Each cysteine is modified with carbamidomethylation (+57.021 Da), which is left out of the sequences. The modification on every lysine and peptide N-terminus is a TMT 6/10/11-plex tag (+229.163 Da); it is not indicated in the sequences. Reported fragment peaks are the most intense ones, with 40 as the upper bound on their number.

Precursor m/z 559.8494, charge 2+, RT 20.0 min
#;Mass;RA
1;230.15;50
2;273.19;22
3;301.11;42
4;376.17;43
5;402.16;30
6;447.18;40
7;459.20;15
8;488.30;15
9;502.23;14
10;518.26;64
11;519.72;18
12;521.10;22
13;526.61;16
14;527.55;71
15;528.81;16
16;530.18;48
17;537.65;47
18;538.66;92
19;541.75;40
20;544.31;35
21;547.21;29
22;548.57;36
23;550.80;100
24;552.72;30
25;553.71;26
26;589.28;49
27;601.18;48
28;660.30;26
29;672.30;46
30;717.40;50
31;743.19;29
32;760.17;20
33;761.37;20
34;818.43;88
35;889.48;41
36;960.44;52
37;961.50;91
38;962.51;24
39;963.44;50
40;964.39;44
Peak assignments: 376.17 -> y1 +K | 447.18 -> y2 +A | 518.26 -> y3 +A | 589.28 -> y4 +A | 660.30 -> y5 +A | 717.40 -> y6 +G | 818.43 -> y7 +T | 301.11 -> b1 +A | 402.16 -> b2 +T | 459.20 -> b3 +G | 530.18 -> b4 +A | 601.18 -> b5 +A | 672.30 -> b6 +A | 743.19 -> b7 +A | 273.19 -> a1 | 502.23 -> a4 | 550.80 -> p-H2O++
Rank 1: ATGAAAAK
Confidence: near certain, 99%
Modifications: only the fixed ones
Formula: C43[13C]8H89N11[15N]2O14
Mass error: -1.7 ppm
Intensity explained: 46%
Cleavages seen: 7 of 7
Measured neutral mass: 1117.684 Da
Residues the ladder does not order: none

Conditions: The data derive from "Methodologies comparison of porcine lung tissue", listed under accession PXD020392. The sample analysed here came from Sus scrofa domesticus. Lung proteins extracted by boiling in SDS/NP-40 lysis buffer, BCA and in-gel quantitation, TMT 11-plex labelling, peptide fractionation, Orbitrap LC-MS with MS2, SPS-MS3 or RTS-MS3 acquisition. The sample: material: lung tissue; tmt mix: control and hydrogen sulfide inhalation lung samples; fraction: fraction 4. Proteolysis was carried out with trypsin. How were the spectra acquired? On Orbitrap Fusion Lumos, using CID. Fragment m/z values are accurate only to about 0.5.